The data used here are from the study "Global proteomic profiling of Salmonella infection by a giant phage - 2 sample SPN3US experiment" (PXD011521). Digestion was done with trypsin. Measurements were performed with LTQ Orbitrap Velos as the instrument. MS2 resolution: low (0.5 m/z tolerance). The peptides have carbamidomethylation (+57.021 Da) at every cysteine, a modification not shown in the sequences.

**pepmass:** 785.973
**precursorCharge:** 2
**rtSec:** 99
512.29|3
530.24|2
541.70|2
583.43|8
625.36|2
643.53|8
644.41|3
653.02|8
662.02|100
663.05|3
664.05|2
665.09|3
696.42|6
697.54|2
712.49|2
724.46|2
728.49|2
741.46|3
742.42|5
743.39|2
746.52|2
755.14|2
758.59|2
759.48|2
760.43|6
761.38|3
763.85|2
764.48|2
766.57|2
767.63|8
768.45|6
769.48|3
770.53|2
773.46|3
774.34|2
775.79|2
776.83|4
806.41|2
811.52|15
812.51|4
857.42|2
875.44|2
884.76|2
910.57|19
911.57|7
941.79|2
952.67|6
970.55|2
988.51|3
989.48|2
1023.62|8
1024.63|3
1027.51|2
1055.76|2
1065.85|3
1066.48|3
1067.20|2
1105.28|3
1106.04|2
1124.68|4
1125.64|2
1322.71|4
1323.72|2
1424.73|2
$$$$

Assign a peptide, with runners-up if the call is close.
FTPTTLVDLPILLK, secure

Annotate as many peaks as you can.
512.29 → y9^2+
530.24 → b5-H2O
583.43 → y5
653.02 → y12-H2O^2+
662.02 → y12^2+
696.42 → y6
697.54 → y6 iso1
742.42 → b7-H2O
743.39 → b7-H2O iso1
760.43 → b7
761.38 → b7 iso1
811.52 → y7
812.51 → y7 iso1
857.42 → b8-H2O
875.44 → b8
910.57 → y8
911.57 → y8 iso1
970.55 → b9-H2O
988.51 → b9
989.48 → b9 iso1
1023.62 → y9
1024.63 → y9 iso1
1124.68 → y10
1125.64 → y10 iso1
1322.71 → y12
1323.72 → y12 iso1